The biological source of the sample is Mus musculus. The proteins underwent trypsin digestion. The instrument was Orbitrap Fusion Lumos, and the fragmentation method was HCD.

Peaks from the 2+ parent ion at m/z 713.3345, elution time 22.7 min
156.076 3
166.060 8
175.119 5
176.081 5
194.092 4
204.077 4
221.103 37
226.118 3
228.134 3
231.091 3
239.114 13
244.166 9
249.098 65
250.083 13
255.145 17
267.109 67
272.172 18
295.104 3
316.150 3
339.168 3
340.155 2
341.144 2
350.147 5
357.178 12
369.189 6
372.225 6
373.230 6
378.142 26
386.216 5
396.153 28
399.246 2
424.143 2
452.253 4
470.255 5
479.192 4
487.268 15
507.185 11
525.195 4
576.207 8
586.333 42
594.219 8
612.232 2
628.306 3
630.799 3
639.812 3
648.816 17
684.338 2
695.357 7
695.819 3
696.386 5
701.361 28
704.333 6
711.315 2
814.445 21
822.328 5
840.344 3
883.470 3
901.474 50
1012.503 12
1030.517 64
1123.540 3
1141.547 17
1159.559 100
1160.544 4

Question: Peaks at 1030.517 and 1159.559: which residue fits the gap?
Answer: The step is 129.042; glutamate (E) has residue mass 129.043 and matches it.

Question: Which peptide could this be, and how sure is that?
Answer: EHEESLDVTNPR (99%)

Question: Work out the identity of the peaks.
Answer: {"y1": 175.119, "a2": 239.114, "b2-H2O": 249.098, "y2-NH3": 255.145, "b2": 267.109, "y2": 272.172, "internal SLD": 316.150, "y3-NH3": 369.189, "b3-H2O": 378.142, "y3": 386.216, "b3": 396.153, "y4": 487.268, "b4-H2O": 507.185, "b4": 525.195, "y5": 586.333, "b5-H2O": 594.219, "b5": 612.232, "y11-H2O²⁺": 639.812, "y11²⁺": 648.816, "y6-NH3": 684.338, "y6": 701.361, "prec-H2O²⁺": 704.333, "y7": 814.445, "b7-H2O": 822.328, "b7": 840.344, "y8-H2O": 883.470, "y8": 901.474, "y9-H2O": 1012.503, "y9": 1030.517, "y10-H2O": 1141.547, "y10": 1159.559}

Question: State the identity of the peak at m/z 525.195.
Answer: Ion: b4. m/z: 525.195. Corresponds to the first 4 residues (EHEE), charge 1+.